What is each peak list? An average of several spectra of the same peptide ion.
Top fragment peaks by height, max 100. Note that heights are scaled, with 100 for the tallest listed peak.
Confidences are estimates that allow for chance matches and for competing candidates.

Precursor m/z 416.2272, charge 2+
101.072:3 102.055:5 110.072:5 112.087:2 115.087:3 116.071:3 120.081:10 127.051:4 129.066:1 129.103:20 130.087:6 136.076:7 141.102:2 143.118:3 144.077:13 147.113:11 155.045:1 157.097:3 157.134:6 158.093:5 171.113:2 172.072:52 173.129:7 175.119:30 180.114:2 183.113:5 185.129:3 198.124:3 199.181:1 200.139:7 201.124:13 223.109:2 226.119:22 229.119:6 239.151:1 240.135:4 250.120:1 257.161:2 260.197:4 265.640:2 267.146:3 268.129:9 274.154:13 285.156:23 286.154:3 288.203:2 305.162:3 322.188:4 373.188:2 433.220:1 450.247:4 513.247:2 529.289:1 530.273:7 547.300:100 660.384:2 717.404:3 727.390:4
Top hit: NGIPQFR [confident]
PTMs: none
Cleavages seen: 6 of 6
Stretches of unproven order: none
Peak identities: y4 547.300, b2 172.072, y1 175.119, b3 285.156, internal-PQ 226.119, y4^2 274.154, a2 144.077, immonium F 120.081, b3-17 268.129, y4-17 530.273, y1-17 158.093, y2 322.188, y3 450.247, b3-18 267.146, internal-GI-28 143.118, b3 iso1 286.154, immonium Q 101.072, y2-17 305.162, internal-PQ-28 198.124, y6 717.404, internal-PQF 373.188, a3 257.161, y5 660.384, immonium R-17 112.087, internal-GI 171.113, y4-17^2 265.640, b2-17 155.045, y4-18 529.289, y3-17 433.220

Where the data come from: Sample from Escherichia coli. Ions fragmented via HCD.